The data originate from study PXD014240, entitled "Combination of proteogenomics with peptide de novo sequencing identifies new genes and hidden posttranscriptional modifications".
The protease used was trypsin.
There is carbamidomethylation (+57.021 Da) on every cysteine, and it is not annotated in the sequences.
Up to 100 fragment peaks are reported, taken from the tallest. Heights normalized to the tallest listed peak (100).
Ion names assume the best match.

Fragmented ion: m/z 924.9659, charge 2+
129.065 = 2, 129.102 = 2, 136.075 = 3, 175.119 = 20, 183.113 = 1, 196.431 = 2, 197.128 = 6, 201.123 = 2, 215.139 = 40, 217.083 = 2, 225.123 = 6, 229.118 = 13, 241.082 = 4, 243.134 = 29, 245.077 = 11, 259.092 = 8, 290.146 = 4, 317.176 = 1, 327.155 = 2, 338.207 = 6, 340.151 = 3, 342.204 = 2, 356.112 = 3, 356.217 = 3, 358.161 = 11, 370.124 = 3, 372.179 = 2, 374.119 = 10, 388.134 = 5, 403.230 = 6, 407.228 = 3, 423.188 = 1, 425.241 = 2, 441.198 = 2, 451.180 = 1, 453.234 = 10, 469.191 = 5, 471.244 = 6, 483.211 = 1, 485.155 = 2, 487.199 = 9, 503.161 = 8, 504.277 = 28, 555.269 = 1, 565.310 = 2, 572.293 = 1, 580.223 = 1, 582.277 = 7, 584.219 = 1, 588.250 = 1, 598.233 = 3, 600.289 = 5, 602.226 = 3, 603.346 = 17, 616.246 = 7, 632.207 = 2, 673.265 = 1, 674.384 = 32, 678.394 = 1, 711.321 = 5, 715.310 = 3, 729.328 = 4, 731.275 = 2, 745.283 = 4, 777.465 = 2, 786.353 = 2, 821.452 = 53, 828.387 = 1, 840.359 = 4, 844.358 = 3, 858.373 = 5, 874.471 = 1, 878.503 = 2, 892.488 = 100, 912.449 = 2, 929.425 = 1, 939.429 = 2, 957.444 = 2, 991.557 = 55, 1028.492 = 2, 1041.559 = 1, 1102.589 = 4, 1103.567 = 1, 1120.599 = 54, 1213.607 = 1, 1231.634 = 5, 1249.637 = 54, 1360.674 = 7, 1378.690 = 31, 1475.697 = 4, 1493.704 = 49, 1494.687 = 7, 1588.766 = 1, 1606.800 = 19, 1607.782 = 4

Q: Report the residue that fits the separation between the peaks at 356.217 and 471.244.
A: The residue mass of aspartate (D) is 115.027, which matches the gap of 115.027.

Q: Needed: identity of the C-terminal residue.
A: Arginine, symbol R.

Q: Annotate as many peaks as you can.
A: y1 at 175.119; internal-VT-H2O at 183.113; internal-VT at 201.123; a2 at 215.139; internal-DE-CO at 217.083; b2-H2O at 225.123; internal-LD at 229.118; internal-EE-H2O at 241.082; b2 at 243.134; internal-DE at 245.077; internal-EE at 259.092; y2 at 290.146; b3-H2O at 338.207; internal-LDE-H2O at 340.151; internal-ILD at 342.204; internal-DEE-H2O at 356.112; b3 at 356.217; internal-LDE at 358.161; internal-EEE-H2O at 370.124; internal-DEE at 374.119; internal-EEE at 388.134; y3 at 403.230; b4-H2O at 453.234; b4 at 471.244; internal-DEEE at 503.161; y4 at 504.277; a5 at 572.293; b5-H2O at 582.277; b5 at 600.289; y5 at 603.346; y6 at 674.384; b6-H2O at 711.321; b6 at 729.328; y7 at 821.452; b7-H2O at 840.359; b7 at 858.373; y8-H2O at 874.471; y8 at 892.488; b8-H2O at 939.429; b8 at 957.444; y9 at 991.557; y10-H2O at 1102.589; y10-NH3 at 1103.567; y10 at 1120.599; y11-H2O at 1231.634; y11 at 1249.637; y12-H2O at 1360.674; y12 at 1378.690; y13-H2O at 1475.697; y13 at 1493.704; y14 at 1606.800

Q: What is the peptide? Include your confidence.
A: EILDEEEVAFAVTLDR, probability 99%

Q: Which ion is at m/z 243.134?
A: m/z 243.134, ion b2, the first 2 residues (EI), charge 1+.

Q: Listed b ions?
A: b2, b3, b4, b5, b6, b7 and b8.